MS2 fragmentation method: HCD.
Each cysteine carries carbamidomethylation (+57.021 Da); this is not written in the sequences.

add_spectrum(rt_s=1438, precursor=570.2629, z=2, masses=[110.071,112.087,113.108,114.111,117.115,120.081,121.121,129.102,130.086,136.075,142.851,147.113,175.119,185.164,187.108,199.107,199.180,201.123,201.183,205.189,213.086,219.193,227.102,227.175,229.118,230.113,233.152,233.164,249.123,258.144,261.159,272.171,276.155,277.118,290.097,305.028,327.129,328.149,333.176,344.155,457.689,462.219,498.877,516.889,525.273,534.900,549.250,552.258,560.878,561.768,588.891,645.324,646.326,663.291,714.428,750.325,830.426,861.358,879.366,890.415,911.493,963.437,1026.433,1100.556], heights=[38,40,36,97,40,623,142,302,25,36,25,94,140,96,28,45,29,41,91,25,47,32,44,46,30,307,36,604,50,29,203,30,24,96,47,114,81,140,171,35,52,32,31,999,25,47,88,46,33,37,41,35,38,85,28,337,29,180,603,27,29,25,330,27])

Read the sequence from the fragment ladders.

For the precursor at m/z 570.2629 in charge state 2+, the neutral mass is 1138.511 Da.

y series, read from the C-terminus, beginning at water plus a proton (19.018):
y1 147.113: +128.095 = K
y2 276.155: +129.042 = E
y3 333.176: +57.021 = G
y4 462.219: +129.043 = E
y5 549.250: +87.031 = S
y6 663.291: +114.041 = N
y7 750.325: +87.034 = S
y8 879.366: +129.041 = E
y9 1026.433: +147.067 = F
Remaining mass between the last y ion and MH+: 113.09 = L/I

Matched peptide: IFESNSEGEK. Calculated mass: 1138.514 Da. The steps do not tell L from I, so the letters chosen there are not shown by the ladders.

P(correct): 99%
Annotation: 120.081: immonium F; 129.102: y1-H2O; 130.086: y1-NH3; 147.113: y1; 233.164: a2; 249.123: internal FE-CO; 258.144: y2-H2O; 261.159: b2; 276.155: y2; 277.118: internal FE; 333.176: y3; 462.219: y4; 549.250: y5; 663.291: y6; 750.325: y7; 861.358: y8-H2O; 879.366: y8; 1026.433: y9